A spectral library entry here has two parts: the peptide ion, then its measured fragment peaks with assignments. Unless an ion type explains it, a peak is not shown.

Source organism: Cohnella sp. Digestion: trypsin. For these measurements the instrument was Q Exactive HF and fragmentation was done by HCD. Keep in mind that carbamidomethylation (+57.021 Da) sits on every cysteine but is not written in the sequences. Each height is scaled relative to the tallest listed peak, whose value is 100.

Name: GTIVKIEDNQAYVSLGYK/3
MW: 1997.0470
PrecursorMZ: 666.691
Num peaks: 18
101.072 10 imm(Q)
102.056 13 imm(E)
129.102 58 y1-H2O+
130.087 34 y1-NH3+
131.082 11 a2+
136.076 64 imm(Y)
147.113 100 y1+
159.077 12 b2+
254.149 32 b3-H2O+
310.178 12 y2+
367.201 15 y3+
371.233 11 b4+
549.794 11 b10++
567.316 34 y5+
585.314 11 b11++
658.320 9 b12-NH3++
829.447 66 y7+
900.488 43 y8+
Posterior probability: 99%

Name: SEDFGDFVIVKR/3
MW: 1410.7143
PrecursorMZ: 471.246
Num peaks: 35
102.056 8 imm(E)
120.081 47 imm(F)
175.120 30 y1+
177.103 3 int. FG-CO
185.166 5 int. VI-CO
189.087 100 a2+
199.072 5 b2-H2O+
205.098 3 int. FG
213.160 4 int. VI
217.082 51 b2+
219.150 6 int. FV-CO
227.066 3 int. ED-H2O
235.108 68 int. DF-CO
245.077 3 int. ED
247.143 3 int. FV
258.188 5 y4++
263.103 21 int. DF
303.214 12 y2+
307.723 4 y5++
320.125 21 int. DFG
332.108 14 b3+
381.255 14 y6++
402.287 25 y3+
419.193 3 int. GDFV
435.154 9 int. DFGD
467.280 28 y8++
515.367 54 y4+
540.815 19 y9++
589.322 4 y10-H2O++
598.327 30 y10++
614.438 29 y5+
653.844 3 y11-H2O++
761.503 22 y6+
876.533 13 y7+
933.554 47 y8+
Posterior probability: 99%

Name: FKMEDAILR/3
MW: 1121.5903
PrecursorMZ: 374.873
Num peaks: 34
102.055 4 imm(E)
104.053 9 imm(M)
112.087 2 imm(R-NH3)
120.081 55 imm(F)
157.134 7 int. AI-CO
158.093 4 y1-NH3+
175.119 46 y1+
185.129 4 int. AI
199.181 5 int. IL-CO
201.147 4 y3++
227.176 3 int. IL
233.095 2 int. ME-CO
259.142 1 b2-NH3+
261.092 3 int. ME
271.176 9 y2-NH3+
276.172 9 b2+
288.203 100 y2+
316.116 2 int. EDA
326.145 5 b5++
401.288 57 y3+
407.213 5 b3+
447.158 3 int. MEDA
472.326 18 y4+
479.754 2 y8-NH3++
488.269 6 y8++
504.213 3 int. KMED
536.255 6 b4+
587.352 6 y5+
633.269 2 b5-H2O+
651.283 8 b5+
704.306 3 b6-H2O+
716.397 4 y6+
722.318 7 b6+
847.434 4 y7+
Posterior probability: 99%

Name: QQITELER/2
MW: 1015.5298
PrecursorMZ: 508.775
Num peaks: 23
101.072 12 a1+
102.056 16 imm(E)
112.087 5 imm(R-NH3)
158.093 5 y1-NH3+
175.120 36 y1+
187.144 5 int. IT-CO
197.129 8 int. IT-H2O
215.141 7 int. IT
231.097 3 int. TE
239.115 17 b2-H2O+
240.098 28 b2-NH3+
257.124 8 b2+
304.163 7 y2+
352.199 4 b3-H2O+
353.184 6 b3-NH3+
417.247 20 y3+
454.227 4 b4-NH3+
499.768 100 prec-H2O++
528.281 3 y4-H2O+
546.287 19 y4+
647.337 57 y5+
760.422 41 y6+
888.478 4 y7+
Posterior probability: 99%